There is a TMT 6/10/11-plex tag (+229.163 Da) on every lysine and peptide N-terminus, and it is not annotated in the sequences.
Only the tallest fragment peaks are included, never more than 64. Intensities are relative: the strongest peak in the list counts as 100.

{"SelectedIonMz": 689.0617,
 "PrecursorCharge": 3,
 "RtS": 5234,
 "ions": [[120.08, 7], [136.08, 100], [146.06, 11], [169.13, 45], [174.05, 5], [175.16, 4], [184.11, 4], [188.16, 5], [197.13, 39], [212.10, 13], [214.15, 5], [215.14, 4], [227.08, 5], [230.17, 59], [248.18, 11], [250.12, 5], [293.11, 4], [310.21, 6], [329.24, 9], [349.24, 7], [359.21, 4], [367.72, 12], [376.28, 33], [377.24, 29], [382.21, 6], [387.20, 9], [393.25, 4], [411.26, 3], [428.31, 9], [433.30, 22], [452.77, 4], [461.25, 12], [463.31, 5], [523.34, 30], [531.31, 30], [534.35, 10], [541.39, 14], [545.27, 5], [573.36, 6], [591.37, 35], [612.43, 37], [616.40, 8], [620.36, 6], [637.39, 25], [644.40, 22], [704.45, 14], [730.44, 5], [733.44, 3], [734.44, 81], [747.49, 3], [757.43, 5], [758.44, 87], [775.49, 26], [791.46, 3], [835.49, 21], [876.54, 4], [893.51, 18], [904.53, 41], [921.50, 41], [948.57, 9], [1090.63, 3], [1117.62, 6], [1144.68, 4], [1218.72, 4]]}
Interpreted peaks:
ion	m/z
y1	376.28
y2	523.34
y3	637.39
y4	734.44
y4^2	367.72
y5	835.49
y6	948.57
y8	1144.68
b1	377.24
b3	531.31
b4	644.40
b5	758.44
b6	921.50
b8	1117.62
y3-NH3	620.36
y4-NH3^2	359.21
a1	349.24
a4	616.40
a5	730.44
a6	893.51
internal-PV-CO	169.13
internal-PN-CO	184.11
internal-PV	197.13
internal-PN	212.10
internal-LT	215.14
internal-PVL	310.21
internal-PGIN	382.21
internal-PVLT	411.26
internal-PGINY	545.27
imm F	120.08
imm Y	136.08
whole tag	230.17
Top hit: FPGINYPVLTPNFK
Confidence: 0.99
Next best: nothing close
Modifications: only the fixed ones | Molecular formula: C95[13C]8H155N19[15N]2O23 | Calculated monoisotopic mass: 2064.1814 Da | Mass error: -8.8 ppm | Matched intensity: 70% | Backbone bonds with an ion: 11 of 13 | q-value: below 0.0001 | Protein match: Hydroxymethylglutaryl-CoA lyase, mitochondrial (HMGCL, A0A3Q2HV64) | Organism: Equus caballus

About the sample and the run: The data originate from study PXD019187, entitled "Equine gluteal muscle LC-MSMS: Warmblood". Biological source: Equus caballus. Sample details: strain: Warmblood; material: gluteus medius muscle; mixed groups: myofibrillar myopathy and control horses in one TMT10 set; extract: RIPA buffer protein extract, tryptic peptides. Proteins were proteolysed with trypsin. Spectra were acquired on Q Exactive HF.